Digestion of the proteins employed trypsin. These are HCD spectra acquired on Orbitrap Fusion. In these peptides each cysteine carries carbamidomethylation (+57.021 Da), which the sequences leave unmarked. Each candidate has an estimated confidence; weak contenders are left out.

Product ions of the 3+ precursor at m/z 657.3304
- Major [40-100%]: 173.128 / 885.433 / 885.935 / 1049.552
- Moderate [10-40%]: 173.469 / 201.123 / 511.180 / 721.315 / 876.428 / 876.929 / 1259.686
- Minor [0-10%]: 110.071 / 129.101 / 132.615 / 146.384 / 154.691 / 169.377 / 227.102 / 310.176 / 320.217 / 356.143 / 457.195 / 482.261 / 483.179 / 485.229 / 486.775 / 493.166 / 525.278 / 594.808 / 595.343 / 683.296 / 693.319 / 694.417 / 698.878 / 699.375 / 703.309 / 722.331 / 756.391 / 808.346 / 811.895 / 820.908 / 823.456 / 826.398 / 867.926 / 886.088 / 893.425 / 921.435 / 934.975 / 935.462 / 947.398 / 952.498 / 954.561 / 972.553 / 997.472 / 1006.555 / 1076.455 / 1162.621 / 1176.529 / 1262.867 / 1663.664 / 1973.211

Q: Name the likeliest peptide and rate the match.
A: TVEEDHPIPEEVLTAYK
Conf.: 0.99

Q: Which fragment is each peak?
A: y2 at 310.176 | y4 at 482.261 | y5 at 595.343 | y6 at 694.417 | y7 at 823.456 | y8 at 952.498 | y9 at 1049.552 | y9(2+) at 525.278 | y10 at 1162.621 | y11 at 1259.686 | y12(2+) at 698.878 | y13(2+) at 756.391 | y14(2+) at 820.908 | y15(2+) at 885.433 | y16(2+) at 934.975 | b2 at 201.123 | b7 at 808.346 | b8 at 921.435 | y1-H2O at 129.101 | y8-NH3 at 935.462 | y15-H2O(2+) at 876.428 | y15-NH3(2+) at 876.929 | a2 at 173.128 | int PE at 227.102 | int PEE at 356.143 | int EEDH at 511.180 | imm H at 110.071 | y12(2+) M+1 at 699.375 | y15(2+) M+1 at 885.935

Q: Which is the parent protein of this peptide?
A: Plasma membrane ATPase (SJAG_01669, B6JYK8), residues 481 to 497; number of other genes with the same peptide: 1.

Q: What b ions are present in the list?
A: b2, b7 and b8.

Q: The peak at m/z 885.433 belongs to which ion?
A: The peak at m/z 885.433 is the ion y15(2+), which here means the last 15 residues (EEDHPIPEEVLTAYK), charge 2+.